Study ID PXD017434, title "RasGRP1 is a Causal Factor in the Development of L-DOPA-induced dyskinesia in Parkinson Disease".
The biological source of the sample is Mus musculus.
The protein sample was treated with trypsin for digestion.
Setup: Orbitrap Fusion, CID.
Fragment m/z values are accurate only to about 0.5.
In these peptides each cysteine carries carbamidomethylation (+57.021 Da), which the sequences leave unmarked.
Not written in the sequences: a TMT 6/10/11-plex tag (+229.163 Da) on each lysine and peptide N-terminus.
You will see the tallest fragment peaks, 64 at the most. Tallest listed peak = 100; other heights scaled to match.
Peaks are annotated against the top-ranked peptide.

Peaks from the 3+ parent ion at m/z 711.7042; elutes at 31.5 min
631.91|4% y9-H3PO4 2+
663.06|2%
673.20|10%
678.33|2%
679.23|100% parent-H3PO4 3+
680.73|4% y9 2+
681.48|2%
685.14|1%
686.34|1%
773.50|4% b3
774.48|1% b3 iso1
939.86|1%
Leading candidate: KADSRSES(ph)PTCK (prob. 0.35); or KADSRSESPT(ph)CK (prob. 0.10); or KADSRS(ph)ESPTCK (prob. 0.10); or KADS(ph)RSESPTCK (prob. 0.05)
Too few site-determining ions to place the modification firmly.